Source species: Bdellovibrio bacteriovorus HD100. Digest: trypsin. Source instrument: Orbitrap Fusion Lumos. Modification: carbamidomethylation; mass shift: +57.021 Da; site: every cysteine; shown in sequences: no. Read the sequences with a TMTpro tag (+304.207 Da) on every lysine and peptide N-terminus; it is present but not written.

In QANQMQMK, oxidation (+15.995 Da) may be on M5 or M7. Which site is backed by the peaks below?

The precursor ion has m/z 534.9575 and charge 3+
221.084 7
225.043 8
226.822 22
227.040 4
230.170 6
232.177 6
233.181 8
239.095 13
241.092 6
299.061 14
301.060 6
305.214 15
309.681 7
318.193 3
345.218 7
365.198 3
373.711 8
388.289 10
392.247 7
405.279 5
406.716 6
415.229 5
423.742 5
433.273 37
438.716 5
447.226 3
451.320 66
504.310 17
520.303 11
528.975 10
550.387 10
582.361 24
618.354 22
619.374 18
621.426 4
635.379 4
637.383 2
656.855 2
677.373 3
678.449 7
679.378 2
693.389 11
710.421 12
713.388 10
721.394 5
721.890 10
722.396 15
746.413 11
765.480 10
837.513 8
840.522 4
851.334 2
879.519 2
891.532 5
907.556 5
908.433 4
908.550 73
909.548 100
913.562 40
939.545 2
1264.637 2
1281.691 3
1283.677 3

M5, not M7, is consistent with y2 at 582.361 and y3 at 710.421. Site assignment: M5 (QANQM[Oxidation]QMK).

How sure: 0.99
Identified fragments:
| m/z | ion |
|---|---|
| 451.320 | y1 |
| 433.273 | b1 |
| 582.361 | y2 |
| 618.354 | b3 |
| 504.310 | b2 |
| 305.214 | intact tag |
| 710.421 | y3 |
| 746.413 | b4 |
| 693.389 | y3-NH3 |
| 405.279 | a1 |